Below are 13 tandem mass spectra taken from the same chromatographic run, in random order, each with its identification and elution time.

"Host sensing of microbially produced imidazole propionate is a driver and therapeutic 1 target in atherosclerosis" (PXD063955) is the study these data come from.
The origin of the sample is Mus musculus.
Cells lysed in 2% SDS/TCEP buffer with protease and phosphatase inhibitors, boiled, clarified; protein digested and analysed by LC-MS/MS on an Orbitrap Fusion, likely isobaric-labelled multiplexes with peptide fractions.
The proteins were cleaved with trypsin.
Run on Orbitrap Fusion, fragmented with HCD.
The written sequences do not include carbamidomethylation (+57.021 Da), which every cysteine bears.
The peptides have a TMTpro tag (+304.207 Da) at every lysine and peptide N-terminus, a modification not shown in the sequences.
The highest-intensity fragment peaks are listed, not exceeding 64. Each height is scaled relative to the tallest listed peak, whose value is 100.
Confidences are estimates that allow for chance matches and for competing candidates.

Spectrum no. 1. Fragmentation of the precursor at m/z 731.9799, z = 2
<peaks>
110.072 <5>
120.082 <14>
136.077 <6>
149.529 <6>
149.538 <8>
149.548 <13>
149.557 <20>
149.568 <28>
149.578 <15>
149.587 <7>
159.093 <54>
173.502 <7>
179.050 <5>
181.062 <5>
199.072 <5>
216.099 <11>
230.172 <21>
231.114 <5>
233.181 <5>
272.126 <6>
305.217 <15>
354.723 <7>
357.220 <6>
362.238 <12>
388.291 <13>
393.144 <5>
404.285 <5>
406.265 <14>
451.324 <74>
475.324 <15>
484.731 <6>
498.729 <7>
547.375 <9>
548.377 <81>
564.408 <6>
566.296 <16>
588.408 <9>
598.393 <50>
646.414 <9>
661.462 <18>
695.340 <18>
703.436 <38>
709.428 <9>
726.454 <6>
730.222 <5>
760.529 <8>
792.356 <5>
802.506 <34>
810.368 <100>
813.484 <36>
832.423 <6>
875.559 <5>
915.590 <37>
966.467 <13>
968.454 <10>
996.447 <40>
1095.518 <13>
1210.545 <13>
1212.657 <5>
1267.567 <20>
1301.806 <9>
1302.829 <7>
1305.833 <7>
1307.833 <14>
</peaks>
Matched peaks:
* 451.324 = y1
* 548.377 = y2
* 661.462 = y3
* 760.529 = y4
* 875.559 = y5
* 362.238 = b1
* 475.324 = b2
* 588.408 = b3
* 703.436 = b4
* 802.506 = b5
* 915.590 = b6
* 305.217 = cleaved tag
Rank 1: GLLDVLPK
Estimated probability: 99%
Close rivals: none
Eluted at 250.5 min

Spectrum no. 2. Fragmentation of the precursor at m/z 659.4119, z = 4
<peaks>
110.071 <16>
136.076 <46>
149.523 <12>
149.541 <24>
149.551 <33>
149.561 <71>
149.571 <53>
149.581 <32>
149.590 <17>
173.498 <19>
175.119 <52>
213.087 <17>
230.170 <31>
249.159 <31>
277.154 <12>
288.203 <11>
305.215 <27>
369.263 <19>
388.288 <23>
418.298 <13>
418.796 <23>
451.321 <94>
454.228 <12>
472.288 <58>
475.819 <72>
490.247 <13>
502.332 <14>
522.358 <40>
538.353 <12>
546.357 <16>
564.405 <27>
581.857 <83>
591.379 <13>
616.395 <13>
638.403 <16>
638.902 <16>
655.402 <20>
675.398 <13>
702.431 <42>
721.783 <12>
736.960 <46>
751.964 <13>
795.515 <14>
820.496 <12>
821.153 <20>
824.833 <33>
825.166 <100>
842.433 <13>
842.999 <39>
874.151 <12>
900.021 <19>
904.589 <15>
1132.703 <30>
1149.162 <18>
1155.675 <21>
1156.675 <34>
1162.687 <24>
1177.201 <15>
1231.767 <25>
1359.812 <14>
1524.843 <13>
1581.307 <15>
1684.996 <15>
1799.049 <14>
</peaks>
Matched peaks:
* 175.119 = y1
* 288.203 = y2
* 472.288 = y4
* 904.589 = y5
* 502.332 = y6++
* 1132.703 = y7
* 1231.767 = y8
* 616.395 = y8++
* 736.960 = y10++
* 1684.996 = y12
* 842.999 = y12++
* 1799.049 = y13
* 900.021 = y13++
* 369.263 = b1++
* 418.796 = b2++
* 475.819 = b3++
* 581.857 = b5++
* 638.403 = b6++
* 702.431 = b7++
* 751.964 = b8++
* 721.783 = b11+++
* 454.228 = PDLQ internal
* 305.215 = cleaved tag
* 638.902 = b6++ isotope
Rank 1: KVNPDLQVEVKPSIR
Estimated probability: 99%
Close rivals: none
Eluted at 139.6 min

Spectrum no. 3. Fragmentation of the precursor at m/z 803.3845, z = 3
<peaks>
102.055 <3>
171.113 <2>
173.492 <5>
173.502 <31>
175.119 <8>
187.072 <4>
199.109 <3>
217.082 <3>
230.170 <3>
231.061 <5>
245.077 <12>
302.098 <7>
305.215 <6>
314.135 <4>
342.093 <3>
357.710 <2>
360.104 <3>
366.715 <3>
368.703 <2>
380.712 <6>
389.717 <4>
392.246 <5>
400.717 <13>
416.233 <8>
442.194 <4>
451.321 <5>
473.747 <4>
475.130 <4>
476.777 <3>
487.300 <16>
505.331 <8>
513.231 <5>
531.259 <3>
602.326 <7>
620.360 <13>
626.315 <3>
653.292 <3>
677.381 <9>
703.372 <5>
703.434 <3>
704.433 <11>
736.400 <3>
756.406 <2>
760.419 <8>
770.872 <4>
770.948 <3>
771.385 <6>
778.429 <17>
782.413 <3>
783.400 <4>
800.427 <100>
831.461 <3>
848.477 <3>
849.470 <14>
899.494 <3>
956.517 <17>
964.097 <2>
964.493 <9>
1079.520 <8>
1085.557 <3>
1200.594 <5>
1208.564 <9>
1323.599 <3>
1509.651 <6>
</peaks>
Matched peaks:
* 175.119 = y1
* 487.300 = y4
* 602.326 = y5
* 703.372 = y6
* 800.427 = y7
* 400.717 = y7++
* 899.494 = y8
* 956.517 = y9
* 1085.557 = y10
* 1200.594 = y11
* 392.246 = b1
* 505.331 = b2
* 620.360 = b3
* 677.381 = b4
* 778.429 = b5
* 849.470 = b6
* 964.493 = b7
* 1079.520 = b8
* 1208.564 = b9
* 1323.599 = b10
* 1509.651 = b12
* 782.413 = y7-H2O
* 783.400 = y7-NH3
* 760.419 = b5-H2O
* 831.461 = b6-H2O
* 171.113 = PT-CO internal
* 187.072 = AD internal
* 199.109 = PT internal
* 217.082 = TD internal
* 231.061 = DD internal
* 245.077 = DE internal
* 302.098 = ADD internal
* 314.135 = PTD internal
* 342.093 = DDE-H2O internal
* 360.104 = DDE internal
* 442.194 = PTDQ internal
* 475.130 = DDED internal
* 513.231 = PTDQA internal
* 626.315 = PTDQAI internal
* 102.055 = Imm-E
* 305.215 = cleaved tag
Rank 1: SIDGTADDEDEGVPTDQAIR
Estimated probability: 99%
Close rivals: none
Eluted at 116.9 min

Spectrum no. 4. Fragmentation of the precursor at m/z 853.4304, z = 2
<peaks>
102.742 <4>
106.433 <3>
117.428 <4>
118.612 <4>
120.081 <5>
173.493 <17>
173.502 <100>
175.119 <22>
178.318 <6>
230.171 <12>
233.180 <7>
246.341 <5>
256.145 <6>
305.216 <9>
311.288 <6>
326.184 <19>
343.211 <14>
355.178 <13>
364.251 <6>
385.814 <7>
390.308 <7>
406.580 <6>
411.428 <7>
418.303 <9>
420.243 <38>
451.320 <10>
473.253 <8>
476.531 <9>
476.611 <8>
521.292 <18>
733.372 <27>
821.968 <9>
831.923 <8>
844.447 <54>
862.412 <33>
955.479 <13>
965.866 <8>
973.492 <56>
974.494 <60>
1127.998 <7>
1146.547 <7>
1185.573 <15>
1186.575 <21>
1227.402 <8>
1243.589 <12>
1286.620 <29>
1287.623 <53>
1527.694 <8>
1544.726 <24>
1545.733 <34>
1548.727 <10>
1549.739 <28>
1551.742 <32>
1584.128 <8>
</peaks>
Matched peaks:
* 175.119 = y1
* 343.211 = y3
* 844.447 = y7
* 973.492 = y8
* 1185.573 = y10
* 1286.620 = y11
* 420.243 = b1
* 521.292 = b2
* 733.372 = b4
* 862.412 = b5
* 326.184 = y3-NH3
* 473.253 = y4-NH3
* 955.479 = y8-H2O
* 355.178 = PWA internal
* 120.081 = Imm-F
* 305.216 = cleaved tag
* 974.494 = y8 isotope
* 1186.575 = y10 isotope
Rank 1: DTPDEPWAFPAR
Estimated probability: 99%
Close rivals: none
Eluted at 166.9 min

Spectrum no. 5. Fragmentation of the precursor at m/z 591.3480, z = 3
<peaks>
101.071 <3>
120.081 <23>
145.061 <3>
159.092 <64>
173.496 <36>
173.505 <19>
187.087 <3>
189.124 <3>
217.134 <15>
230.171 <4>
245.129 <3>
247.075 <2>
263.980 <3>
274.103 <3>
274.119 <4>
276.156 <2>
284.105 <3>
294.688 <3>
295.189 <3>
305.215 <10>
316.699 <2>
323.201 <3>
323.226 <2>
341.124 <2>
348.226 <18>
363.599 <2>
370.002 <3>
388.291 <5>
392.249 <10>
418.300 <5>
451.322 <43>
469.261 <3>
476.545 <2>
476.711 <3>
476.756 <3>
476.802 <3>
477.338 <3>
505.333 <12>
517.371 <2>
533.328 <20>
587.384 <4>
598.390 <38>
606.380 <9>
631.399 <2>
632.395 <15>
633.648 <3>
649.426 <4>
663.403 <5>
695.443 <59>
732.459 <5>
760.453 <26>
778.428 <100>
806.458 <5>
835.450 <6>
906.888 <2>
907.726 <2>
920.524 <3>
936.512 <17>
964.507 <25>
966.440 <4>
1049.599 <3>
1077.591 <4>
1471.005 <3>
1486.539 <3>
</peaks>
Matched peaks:
* 451.322 = y1
* 598.390 = y2
* 695.443 = y3
* 348.226 = y3++
* 392.249 = b1
* 505.333 = b2
* 606.380 = b3
* 663.403 = b4
* 778.428 = b5
* 964.507 = b6
* 1077.591 = b7
* 477.338 = a2
* 936.512 = a6
* 1049.599 = a7
* 217.134 = PF-CO internal
* 245.129 = PF internal
* 274.103 = TGD internal
* 120.081 = Imm-F
* 159.092 = Imm-W
* 305.215 = cleaved tag
Rank 1: SLTGDWIPFK
Estimated probability: 99%
Close rivals: none
Eluted at 281.1 min

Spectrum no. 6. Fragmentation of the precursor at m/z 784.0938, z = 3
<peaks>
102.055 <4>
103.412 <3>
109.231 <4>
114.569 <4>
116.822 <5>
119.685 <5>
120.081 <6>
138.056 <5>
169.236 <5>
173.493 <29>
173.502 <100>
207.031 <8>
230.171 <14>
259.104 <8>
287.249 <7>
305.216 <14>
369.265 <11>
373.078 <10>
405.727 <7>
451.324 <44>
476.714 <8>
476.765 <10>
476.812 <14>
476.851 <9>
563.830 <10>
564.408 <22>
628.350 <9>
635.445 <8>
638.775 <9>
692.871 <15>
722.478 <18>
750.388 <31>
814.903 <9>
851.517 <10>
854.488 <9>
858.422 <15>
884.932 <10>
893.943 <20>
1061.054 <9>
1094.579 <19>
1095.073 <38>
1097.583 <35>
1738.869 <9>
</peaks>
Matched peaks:
* 451.324 = y1
* 564.408 = y2
* 635.445 = y3
* 722.478 = y4
* 851.517 = y5
* 369.265 = b1++
* 563.830 = b4++
* 628.350 = b5++
* 692.871 = b6++
* 750.388 = b7++
* 814.903 = b8++
* 858.422 = b9++
* 893.943 = b10++
* 884.932 = b10-H2O++
* 102.055 = Imm-E
* 305.216 = cleaved tag
Rank 1: KMEEEEDESALK
Estimated probability: 99%
Close rivals: none
Eluted at 107.4 min

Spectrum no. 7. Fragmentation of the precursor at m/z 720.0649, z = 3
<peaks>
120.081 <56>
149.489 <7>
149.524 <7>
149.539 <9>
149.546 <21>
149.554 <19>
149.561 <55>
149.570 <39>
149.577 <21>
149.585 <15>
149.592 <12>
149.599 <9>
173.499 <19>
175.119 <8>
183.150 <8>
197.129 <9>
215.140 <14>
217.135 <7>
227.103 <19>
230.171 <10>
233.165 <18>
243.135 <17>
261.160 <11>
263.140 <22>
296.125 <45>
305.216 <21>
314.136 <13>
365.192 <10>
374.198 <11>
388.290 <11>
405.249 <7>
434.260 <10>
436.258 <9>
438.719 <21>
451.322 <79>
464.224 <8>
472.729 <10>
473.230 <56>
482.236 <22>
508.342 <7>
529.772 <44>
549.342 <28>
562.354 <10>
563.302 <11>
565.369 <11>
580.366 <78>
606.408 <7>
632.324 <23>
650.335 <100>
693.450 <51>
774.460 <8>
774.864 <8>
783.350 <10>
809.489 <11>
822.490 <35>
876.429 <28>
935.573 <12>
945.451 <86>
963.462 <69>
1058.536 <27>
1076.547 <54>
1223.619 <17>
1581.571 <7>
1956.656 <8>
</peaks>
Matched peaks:
* 451.322 = y1
* 580.366 = y2
* 693.450 = y3
* 822.490 = y4
* 935.573 = y5
* 434.260 = b1
* 563.302 = b2
* 650.335 = b3
* 876.429 = b5
* 963.462 = b6
* 1076.547 = b7
* 1223.619 = b8
* 562.354 = y2-H2O
* 632.324 = b3-H2O
* 945.451 = b6-H2O
* 1058.536 = b7-H2O
* 215.140 = LE-CO internal
* 227.103 = PE internal
* 233.165 = LF-CO internal
* 243.135 = LE internal
* 261.160 = LF internal
* 296.125 = ESP-H2O internal
* 314.136 = ESP internal
* 120.081 = Imm-F
* 305.216 = cleaved tag
Rank 1: EESPESLFLELEK
Estimated probability: 99%
Close rivals: none
Eluted at 291.8 min

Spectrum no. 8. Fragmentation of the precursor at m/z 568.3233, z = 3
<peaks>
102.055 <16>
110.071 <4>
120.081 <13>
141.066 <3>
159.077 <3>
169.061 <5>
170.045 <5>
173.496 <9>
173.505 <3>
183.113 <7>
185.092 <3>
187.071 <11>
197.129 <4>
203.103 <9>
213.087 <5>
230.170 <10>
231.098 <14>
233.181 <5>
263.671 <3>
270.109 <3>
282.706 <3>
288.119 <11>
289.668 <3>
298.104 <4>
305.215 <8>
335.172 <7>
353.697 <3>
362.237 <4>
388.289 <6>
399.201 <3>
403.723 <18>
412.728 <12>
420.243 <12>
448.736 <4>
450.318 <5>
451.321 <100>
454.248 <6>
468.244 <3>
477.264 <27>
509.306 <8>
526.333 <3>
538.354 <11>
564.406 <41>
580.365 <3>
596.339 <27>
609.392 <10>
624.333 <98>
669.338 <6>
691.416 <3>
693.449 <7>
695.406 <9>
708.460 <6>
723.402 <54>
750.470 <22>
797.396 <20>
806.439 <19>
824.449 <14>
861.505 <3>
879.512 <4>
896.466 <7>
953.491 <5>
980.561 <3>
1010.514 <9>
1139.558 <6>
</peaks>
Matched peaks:
* 451.321 = y1
* 564.406 = y2
* 282.706 = y2++
* 693.449 = y3
* 750.470 = y4
* 879.512 = y5
* 980.561 = y6
* 420.243 = b1
* 477.264 = b2
* 624.333 = b3
* 723.402 = b4
* 824.449 = b5
* 953.491 = b6
* 1010.514 = b7
* 1139.558 = b8
* 861.505 = y5-H2O
* 806.439 = b5-H2O
* 596.339 = a3
* 695.406 = a4
* 159.077 = EG-CO internal
* 169.061 = EG-H2O internal
* 187.071 = EG internal
* 203.103 = TE-CO internal
* 213.087 = TE-H2O internal
* 231.098 = TE internal
* 270.109 = TEG-H2O internal
* 288.119 = TEG internal
* 102.055 = Imm-E
* 120.081 = Imm-F
* 305.215 = cleaved tag
Rank 1: DGFVTEGELK
Estimated probability: 99%
Close rivals: none
Eluted at 149.3 min

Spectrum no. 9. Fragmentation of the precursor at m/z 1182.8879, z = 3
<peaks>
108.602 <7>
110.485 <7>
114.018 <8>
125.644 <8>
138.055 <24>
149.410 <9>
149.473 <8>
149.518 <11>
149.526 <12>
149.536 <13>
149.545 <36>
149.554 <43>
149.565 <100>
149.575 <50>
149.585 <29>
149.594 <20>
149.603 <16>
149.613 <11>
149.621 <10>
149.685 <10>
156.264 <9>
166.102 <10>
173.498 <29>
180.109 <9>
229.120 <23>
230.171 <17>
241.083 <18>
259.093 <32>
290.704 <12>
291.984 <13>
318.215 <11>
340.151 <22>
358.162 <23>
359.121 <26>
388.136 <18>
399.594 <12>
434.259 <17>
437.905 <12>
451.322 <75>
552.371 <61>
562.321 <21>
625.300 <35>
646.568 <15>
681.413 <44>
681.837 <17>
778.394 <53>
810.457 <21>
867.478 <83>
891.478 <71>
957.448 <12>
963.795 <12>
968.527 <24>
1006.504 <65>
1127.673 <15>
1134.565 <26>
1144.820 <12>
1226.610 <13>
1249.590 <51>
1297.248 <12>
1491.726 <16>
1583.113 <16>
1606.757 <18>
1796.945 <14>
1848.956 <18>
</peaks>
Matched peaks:
* 451.322 = y1
* 552.371 = y2
* 681.413 = y3
* 810.457 = y4
* 867.478 = y5
* 968.527 = y6
* 1226.610 = y8
* 434.259 = b1
* 562.321 = b2
* 778.394 = b4
* 891.478 = b5
* 1006.504 = b6
* 1134.565 = b7
* 1249.590 = b8
* 1491.726 = b10
* 1606.757 = b11
* 229.120 = LD internal
* 241.083 = EE-H2O internal
* 259.093 = EE internal
* 340.151 = ELD-H2O internal
* 358.162 = ELD internal
* 359.121 = DQD internal
* 388.136 = EEE internal
Rank 1: EQSELDQDLEDVEEVEEEETGEETK
Estimated probability: 99%
Close rivals: none
Eluted at 283.0 min

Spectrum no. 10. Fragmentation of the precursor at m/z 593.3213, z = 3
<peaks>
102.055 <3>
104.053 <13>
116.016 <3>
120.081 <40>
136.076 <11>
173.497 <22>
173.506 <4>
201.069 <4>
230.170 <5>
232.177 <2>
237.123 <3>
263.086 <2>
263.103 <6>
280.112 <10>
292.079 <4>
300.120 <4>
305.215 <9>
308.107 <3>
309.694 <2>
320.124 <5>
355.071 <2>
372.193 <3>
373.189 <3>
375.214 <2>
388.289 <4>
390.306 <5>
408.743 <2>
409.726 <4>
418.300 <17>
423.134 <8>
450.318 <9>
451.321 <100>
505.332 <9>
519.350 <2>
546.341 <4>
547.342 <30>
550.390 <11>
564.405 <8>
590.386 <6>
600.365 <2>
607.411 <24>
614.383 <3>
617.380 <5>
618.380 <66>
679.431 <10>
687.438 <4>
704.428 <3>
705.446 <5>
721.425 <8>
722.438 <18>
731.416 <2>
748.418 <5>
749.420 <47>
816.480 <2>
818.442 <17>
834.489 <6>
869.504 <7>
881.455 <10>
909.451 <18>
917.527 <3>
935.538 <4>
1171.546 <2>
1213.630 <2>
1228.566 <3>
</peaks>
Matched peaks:
* 451.321 = y1
* 550.390 = y2
* 607.411 = y3
* 722.438 = y4
* 869.504 = y5
* 418.300 = b1
* 547.342 = b2
* 618.380 = b3
* 749.420 = b4
* 909.451 = b5
* 1171.546 = b7
* 1228.566 = b8
* 704.428 = y4-H2O
* 600.365 = b3-H2O
* 731.416 = b4-H2O
* 390.306 = a1
* 519.350 = a2
* 590.386 = a3
* 721.425 = a4
* 881.455 = a5
* 263.103 = FD internal
* 280.112 = CF-CO internal
* 292.079 = MC internal
* 308.107 = CF internal
* 320.124 = FDG internal
* 423.134 = CFD internal
* 102.055 = Imm-E
* 104.053 = Imm-M
* 120.081 = Imm-F
* 305.215 = cleaved tag
Rank 1: LEAMCFDGVK
Estimated probability: 99%
Close rivals: none
Eluted at 204.5 min

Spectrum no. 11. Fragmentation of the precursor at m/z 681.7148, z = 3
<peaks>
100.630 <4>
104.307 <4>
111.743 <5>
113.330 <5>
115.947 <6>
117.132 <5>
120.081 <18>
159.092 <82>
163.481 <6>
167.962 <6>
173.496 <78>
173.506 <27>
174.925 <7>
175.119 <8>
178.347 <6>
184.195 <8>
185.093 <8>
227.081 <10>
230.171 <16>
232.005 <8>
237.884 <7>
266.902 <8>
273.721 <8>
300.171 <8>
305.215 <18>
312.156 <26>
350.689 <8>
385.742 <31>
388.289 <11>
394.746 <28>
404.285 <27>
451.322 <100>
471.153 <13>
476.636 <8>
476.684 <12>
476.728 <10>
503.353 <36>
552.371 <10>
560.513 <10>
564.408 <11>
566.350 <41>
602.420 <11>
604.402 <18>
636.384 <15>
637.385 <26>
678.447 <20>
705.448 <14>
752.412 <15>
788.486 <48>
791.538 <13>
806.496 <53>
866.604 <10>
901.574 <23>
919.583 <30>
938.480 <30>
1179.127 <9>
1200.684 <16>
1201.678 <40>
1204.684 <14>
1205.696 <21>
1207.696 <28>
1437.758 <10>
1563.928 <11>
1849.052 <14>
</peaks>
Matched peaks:
* 451.322 = y1
* 566.350 = y2
* 637.385 = y3
* 752.412 = y4
* 938.480 = y6
* 404.285 = b1
* 503.353 = b2
* 604.402 = b3
* 705.448 = b4
* 806.496 = b5
* 919.583 = b6
* 788.486 = b5-H2O
* 901.574 = b6-H2O
* 300.171 = LW internal
* 159.092 = Imm-W
* 305.215 = cleaved tag
Rank 1: VVTTTLWGEDADK
Estimated probability: 99%
Close rivals: none
Eluted at 207.6 min

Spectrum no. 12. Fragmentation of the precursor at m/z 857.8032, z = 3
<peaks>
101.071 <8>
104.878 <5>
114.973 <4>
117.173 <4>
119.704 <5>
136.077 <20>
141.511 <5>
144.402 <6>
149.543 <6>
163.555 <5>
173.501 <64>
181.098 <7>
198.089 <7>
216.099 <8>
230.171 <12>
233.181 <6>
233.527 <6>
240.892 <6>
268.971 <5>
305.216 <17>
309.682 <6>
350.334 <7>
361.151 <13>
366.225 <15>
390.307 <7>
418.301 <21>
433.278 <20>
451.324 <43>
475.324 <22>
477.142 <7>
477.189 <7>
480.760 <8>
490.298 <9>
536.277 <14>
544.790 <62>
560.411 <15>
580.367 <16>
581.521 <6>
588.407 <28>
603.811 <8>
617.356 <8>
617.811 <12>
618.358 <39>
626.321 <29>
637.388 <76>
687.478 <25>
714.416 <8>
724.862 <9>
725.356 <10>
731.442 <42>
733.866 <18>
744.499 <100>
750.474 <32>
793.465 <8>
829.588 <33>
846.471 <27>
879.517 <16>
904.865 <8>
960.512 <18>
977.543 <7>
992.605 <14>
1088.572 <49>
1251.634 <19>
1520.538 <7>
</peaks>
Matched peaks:
* 451.324 = y1
* 580.367 = y2
* 637.388 = y3
* 750.474 = y4
* 879.517 = y5
* 992.605 = y6
* 977.543 = y14++
* 433.278 = b1
* 490.298 = b2
* 618.358 = b3
* 731.442 = b4
* 846.471 = b5
* 960.512 = b6
* 1088.572 = b7
* 1251.634 = b8
* 714.416 = b4-NH3
* 101.071 = Imm-Q
* 136.077 = Imm-Y
* 305.216 = cleaved tag
Rank 1: QGQIDNQYQSLLELGEK
Estimated probability: 99%
Close rivals: none
Eluted at 244.5 min

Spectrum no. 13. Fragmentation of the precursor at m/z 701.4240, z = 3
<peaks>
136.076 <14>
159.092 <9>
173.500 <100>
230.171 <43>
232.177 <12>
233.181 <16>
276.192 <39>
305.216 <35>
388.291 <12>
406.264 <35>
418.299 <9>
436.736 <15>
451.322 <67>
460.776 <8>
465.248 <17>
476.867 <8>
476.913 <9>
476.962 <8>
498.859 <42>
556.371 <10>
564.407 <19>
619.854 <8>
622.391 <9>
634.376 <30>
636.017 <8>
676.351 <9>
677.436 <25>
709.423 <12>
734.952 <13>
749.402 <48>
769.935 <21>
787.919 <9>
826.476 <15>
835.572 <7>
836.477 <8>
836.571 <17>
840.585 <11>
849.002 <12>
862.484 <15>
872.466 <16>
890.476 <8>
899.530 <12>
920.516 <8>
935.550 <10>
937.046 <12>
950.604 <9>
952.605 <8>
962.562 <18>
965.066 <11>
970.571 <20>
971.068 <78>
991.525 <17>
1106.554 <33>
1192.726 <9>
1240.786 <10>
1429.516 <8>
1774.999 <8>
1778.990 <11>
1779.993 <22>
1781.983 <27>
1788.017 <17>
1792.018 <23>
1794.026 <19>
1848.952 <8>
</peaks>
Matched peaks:
* 451.322 = y1
* 564.407 = y2
* 498.859 = y3++
* 556.371 = y4++
* 1240.786 = y5
* 677.436 = y6++
* 734.952 = y7++
* 849.002 = y9++
* 406.264 = b1
* 634.376 = b3
* 749.402 = b4
* 862.484 = b5
* 991.525 = b6
* 1106.554 = b7
* 769.935 = b8++
* 826.476 = b9++
* 305.216 = cleaved tag
Rank 1: TIDDLEDKLK
Estimated probability: 99%
Close rivals: none
Eluted at 193.4 min